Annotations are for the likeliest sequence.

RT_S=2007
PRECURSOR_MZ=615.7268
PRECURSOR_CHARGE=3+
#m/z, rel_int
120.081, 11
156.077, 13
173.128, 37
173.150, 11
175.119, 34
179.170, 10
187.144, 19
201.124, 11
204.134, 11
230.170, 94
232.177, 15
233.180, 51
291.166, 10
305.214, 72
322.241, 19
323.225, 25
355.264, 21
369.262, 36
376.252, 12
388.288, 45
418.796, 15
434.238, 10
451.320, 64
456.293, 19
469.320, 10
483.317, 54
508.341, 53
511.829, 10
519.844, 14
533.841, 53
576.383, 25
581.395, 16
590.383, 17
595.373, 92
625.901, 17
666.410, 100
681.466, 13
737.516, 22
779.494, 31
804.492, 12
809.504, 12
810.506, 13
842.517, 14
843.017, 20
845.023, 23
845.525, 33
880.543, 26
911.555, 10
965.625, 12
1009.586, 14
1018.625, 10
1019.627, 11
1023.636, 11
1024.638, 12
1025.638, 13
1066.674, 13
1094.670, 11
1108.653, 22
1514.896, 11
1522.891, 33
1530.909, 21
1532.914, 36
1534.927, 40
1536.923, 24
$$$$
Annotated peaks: 451.32 = y1, 508.34 = y2, 595.37 = y3, 666.41 = y4, 779.49 = y5, 880.54 = y6, 1009.59 = y7, 1108.65 = y8, 737.52 = b1, 369.26 = b1++, 418.80 = b2++, 965.63 = b3, 483.32 = b3++, 1066.67 = b4, 533.84 = b4++, 590.38 = b5++, 625.90 = b6++, 305.21 = cleaved tag
Peptide: [TMTpro]-K[TMTpro]VETIASGK[TMTpro], 99%
Modified residues: a TMTpro tag on the N-terminus, a TMTpro tag on K1 and a TMTpro tag on K9; Theoretical neutral mass: 1844.1553 Da; Precursor error: +1.8 ppm; Explained intensity: 43%; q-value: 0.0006; Order not shown by the fragments: none

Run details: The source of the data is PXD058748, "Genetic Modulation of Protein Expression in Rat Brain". Sample species: Rattus norvegicus. The digestion used trypsin. Spectra were acquired by HCD fragmentation; the instrument was Orbitrap Fusion.